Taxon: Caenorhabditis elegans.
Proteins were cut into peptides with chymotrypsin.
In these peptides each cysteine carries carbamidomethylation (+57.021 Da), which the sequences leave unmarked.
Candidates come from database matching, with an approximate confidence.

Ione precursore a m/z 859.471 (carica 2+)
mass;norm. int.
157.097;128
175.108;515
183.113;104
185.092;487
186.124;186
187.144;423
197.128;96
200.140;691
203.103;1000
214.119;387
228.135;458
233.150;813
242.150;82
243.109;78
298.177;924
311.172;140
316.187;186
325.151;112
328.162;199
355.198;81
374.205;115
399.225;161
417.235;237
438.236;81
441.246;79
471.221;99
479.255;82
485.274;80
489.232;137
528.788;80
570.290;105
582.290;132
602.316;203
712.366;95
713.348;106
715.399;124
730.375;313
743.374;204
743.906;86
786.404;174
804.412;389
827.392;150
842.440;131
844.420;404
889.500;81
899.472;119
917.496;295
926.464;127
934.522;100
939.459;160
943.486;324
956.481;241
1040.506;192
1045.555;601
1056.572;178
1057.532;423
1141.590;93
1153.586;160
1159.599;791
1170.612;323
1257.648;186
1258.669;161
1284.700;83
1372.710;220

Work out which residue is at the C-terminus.
L/I (leucine or isoleucine).

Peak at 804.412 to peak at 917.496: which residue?
The residue mass of leucine or isoleucine (L/I) is 113.084, which matches the gap of 113.084.

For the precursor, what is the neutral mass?
1716.927 Da, calculated as (m/z − 1.00728) × 2.

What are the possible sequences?
1. TTITGSKDLQNVNITL 0.99

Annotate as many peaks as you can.
175.108 a2, 185.092 b2-H2O, 186.124 int NV-CO, 200.140 int NI-CO, 203.103 b2, 214.119 int NV, 228.135 int NI, 233.150 y2, 242.150 int LQ, 243.109 int QN, 298.177 b3-H2O, 316.187 b3, 328.162 int NVN, 374.205 int TGSK, 399.225 b4-H2O, 417.235 b4, 441.246 int NVNI, 471.221 int DLQN, 485.274 int KDLQ, 786.404 b8-H2O, 804.412 b8, 889.500 a9, 917.496 b9, 1045.555 b10, 1141.590 b11-H2O, 1159.599 b11, 1258.669 b12, 1372.710 b13

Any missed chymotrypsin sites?
After L9; 1 in total.